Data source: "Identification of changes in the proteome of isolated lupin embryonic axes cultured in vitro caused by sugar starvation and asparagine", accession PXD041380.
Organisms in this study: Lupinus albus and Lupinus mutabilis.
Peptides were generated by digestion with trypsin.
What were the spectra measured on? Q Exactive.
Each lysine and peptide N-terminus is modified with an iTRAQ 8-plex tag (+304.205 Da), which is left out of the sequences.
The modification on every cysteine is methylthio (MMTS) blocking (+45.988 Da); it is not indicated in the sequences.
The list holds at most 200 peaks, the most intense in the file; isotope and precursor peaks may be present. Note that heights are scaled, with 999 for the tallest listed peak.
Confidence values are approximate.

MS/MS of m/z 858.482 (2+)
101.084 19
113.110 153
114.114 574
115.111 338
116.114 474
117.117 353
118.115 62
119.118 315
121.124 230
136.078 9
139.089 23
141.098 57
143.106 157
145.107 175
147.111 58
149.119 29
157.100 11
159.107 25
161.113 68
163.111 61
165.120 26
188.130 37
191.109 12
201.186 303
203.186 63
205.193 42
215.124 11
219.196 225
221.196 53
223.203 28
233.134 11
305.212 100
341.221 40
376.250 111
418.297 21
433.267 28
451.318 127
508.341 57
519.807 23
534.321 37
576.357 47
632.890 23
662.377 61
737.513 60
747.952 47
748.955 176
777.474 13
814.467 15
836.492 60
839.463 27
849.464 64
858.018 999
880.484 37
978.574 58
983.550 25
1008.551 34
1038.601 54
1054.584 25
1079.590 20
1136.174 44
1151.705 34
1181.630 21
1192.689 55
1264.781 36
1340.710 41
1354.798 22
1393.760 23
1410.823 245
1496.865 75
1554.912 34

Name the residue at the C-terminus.
K = lysine.

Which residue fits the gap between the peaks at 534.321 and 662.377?
Subtraction gives 128.056, which matches the residue mass of glutamine (Q) (128.059).

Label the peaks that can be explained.
tag reporter = 114.114, tag reporter = 116.114, tag reporter = 117.117, tag reporter = 115.111, tag reporter = 119.118, tag reporter = 113.110, y1 = 451.318, b1 = 376.250, cleaved tag = 305.212, tag reporter = 118.115, b4 = 662.377, y2 = 508.341, y10 = 1340.710, b6 = 880.484, b3 = 534.321, b7 = 1008.551, y6 = 983.550, y7 = 1054.584, b8 = 1079.590

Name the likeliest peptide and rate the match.
ASAQAFQAEGK
Assignment confidence: very strong

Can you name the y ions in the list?
y1, y2, y6, y7 and y10.